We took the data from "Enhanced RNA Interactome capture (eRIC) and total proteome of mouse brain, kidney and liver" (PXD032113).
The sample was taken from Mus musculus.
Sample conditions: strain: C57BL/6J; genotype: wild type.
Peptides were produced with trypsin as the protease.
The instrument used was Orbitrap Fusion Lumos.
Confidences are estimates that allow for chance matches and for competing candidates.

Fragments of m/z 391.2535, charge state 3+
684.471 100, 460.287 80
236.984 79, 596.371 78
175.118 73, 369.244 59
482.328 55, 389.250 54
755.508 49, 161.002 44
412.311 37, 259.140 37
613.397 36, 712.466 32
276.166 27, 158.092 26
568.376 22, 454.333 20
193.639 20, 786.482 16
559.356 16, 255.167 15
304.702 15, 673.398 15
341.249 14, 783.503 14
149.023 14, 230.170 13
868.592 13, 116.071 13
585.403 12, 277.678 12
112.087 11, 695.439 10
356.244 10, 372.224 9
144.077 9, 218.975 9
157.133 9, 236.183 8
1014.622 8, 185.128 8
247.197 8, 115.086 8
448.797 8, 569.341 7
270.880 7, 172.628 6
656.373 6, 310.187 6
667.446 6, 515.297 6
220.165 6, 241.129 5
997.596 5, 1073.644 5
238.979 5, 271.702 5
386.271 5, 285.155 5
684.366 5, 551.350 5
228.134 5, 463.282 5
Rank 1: [+229.1629]-RLNVALTR, probability 99%
Molecular formula: C48[13C]4H95N16[15N]O13; Backbone bonds with an ion: 7 of 7; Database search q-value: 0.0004; Measured neutral mass: 1170.739 Da; Residues the ladder does not order: none
Annotation:
| m/z | ion |
|---|---|
| 175.118 | y1 |
| 276.166 | y2 |
| 389.250 | y3 |
| 460.287 | y4 |
| 559.356 | y5 |
| 673.398 | y6 |
| 786.482 | y7 |
| 386.271 | b1 |
| 193.639 | b1 2+ |
| 613.397 | b3 |
| 712.466 | b4 |
| 783.503 | b5 |
| 448.797 | b6 2+ |
| 158.092 | y1-NH3 |
| 259.140 | y2-NH3 |
| 372.224 | y3-NH3 |
| 656.373 | y6-NH3 |
| 482.328 | b2-NH3 |
| 596.371 | b3-NH3 |
| 695.439 | b4-NH3 |
| 585.403 | a3 |
| 684.471 | a4 |
| 755.508 | a5 |
| 157.133 | AL-CO internal |
| 185.128 | AL internal |
| 228.134 | LN internal |
| 285.155 | NVA internal |
| 112.087 | immonium R-NH3 |
| 230.170 | whole tag |